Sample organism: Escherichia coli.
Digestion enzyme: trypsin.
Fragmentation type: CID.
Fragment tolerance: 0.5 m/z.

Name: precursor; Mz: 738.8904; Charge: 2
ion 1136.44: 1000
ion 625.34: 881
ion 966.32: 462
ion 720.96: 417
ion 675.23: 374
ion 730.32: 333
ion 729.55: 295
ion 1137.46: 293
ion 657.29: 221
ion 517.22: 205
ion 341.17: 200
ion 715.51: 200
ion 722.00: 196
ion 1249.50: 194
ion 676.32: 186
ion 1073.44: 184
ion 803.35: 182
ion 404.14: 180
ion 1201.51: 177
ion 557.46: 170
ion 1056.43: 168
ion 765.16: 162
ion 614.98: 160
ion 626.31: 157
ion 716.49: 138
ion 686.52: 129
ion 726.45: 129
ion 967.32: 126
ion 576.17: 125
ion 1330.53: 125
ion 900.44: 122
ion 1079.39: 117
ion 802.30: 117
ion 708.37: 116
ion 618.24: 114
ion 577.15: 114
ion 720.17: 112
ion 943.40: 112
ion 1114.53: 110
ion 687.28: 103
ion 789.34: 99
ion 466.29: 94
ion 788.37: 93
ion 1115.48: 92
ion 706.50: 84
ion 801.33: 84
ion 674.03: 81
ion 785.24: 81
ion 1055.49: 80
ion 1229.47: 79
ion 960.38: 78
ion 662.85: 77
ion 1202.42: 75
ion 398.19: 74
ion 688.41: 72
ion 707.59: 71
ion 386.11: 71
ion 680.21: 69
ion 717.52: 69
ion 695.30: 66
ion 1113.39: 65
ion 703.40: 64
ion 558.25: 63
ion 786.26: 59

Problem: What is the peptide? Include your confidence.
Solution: NLLGLM[Dioxidation]QGTLQEK (0.90)

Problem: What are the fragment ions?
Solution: 404.14 y3 | 517.22 y4 | 618.24 y5 | 675.23 y6 | 803.35 y7 | 966.32 y8 | 1079.39 y9 | 1136.44 y10 | 1249.50 y11 | 625.34 y11(2+) | 341.17 b3 | 398.19 b4 | 802.30 b7 | 960.38 b9 | 1073.44 b10 | 1201.51 b11 | 1330.53 b12 | 386.11 y3-18 | 785.24 b7-17 | 943.40 b9-17 | 1055.49 b10-18 | 1056.43 b10-17 | 657.29 y6-18 or b6-17 | 730.32 precursor-18(2+) | 676.32 y6 13C | 967.32 y8 13C | 1137.46 y10 13C | 1202.42 b11 13C

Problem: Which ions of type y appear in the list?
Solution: y3, y4, y5, y6, y7, y8, y9, y10 and y11.

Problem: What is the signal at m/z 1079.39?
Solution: The signal at m/z 1079.39 is annotated y9: the last 9 residues (LMQGTLQEK), charge 1+.

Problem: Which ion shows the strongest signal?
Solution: Assignment for m/z 1136.44: y10, i.e. the last 10 residues (GLMQGTLQEK), charge 1+.

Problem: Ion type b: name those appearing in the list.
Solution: b3, b4, b7, b9, b10, b11 and b12.